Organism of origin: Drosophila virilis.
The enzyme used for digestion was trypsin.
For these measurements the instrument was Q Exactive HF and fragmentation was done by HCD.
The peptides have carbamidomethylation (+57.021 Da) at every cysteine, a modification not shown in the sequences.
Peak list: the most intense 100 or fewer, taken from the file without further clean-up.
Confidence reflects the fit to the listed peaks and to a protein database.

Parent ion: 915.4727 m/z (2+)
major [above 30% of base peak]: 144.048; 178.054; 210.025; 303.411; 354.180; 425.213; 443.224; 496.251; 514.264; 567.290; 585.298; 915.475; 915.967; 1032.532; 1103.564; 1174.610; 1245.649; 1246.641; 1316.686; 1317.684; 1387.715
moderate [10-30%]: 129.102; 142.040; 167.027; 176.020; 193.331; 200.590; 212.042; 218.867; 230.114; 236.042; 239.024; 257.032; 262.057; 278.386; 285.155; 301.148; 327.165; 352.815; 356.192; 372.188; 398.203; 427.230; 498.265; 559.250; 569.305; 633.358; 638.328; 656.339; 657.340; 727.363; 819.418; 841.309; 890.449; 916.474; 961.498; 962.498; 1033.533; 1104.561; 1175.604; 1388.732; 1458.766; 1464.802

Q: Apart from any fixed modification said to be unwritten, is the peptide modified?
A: Nope.

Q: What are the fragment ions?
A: 1174.610: y13 | 1245.649: y14 | 425.213: b6-H2O | 443.224: b6 | 1316.686: y15 | 1032.532: y11 | 1103.564: y12 | 915.475: prec²⁺ | 1317.684: y15 M+1 | 514.264: b7 | 585.298: b8 | 567.290: b8-H2O | 1387.715: y16 | 496.251: b7-H2O | 354.180: b5-H2O | 1246.641: y14 M+1 | 633.358: y6 | 1458.766: y17 | 372.188: b5 | 656.339: b9 | 961.498: y10 | 1175.604: y13 M+1 | 962.498: y10 M+1 | 301.148: b4 | 727.363: b10 | 890.449: y9 | 1104.561: y12 M+1 | 1033.533: y11 M+1 | 230.114: b3 | 285.155: internal AAAA | 657.340: b9 M+1 | 819.418: y8 | 638.328: b9-H2O | 129.102: y1-H2O

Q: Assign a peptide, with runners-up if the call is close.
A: SAAAAAAAAAAAAAADKSEAAK (99%)

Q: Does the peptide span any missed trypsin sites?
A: No cut occurred after K17, so the count is 1.

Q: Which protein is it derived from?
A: SANT domain-containing protein (Dvir\GJ16605, A0A0Q9W733), residues 932 to 953.

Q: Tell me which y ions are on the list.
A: y6, y8, y9, y10, y11, y12, y13, y14, y15, y16 and y17.